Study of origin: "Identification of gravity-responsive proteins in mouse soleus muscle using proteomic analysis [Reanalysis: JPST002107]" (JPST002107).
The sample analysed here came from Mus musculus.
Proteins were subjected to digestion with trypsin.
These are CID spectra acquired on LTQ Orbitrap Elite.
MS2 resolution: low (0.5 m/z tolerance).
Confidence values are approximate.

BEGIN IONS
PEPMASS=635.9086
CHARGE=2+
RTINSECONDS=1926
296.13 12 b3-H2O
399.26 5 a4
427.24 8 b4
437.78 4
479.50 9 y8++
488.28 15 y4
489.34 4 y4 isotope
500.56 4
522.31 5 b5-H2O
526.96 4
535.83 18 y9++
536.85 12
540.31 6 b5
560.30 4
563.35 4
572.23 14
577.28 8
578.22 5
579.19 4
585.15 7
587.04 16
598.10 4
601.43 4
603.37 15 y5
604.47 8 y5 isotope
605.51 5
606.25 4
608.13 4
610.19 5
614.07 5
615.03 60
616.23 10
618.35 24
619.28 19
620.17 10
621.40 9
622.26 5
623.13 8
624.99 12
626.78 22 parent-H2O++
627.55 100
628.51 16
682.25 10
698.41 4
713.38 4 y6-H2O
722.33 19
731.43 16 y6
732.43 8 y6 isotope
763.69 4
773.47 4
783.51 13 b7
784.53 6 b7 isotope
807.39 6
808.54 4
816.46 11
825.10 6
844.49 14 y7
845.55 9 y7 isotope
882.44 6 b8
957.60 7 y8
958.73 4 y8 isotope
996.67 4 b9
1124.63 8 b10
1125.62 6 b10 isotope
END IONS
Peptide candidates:
1. VTLLIKDVNKK (confidence 0.99)
Modifications: none; Molecular formula: C58H107N15O16; Theoretical neutral mass: 1269.8020 Da; Explained intensity: 34%; Bond coverage: 9 of 10; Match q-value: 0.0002; Taxon: Mus musculus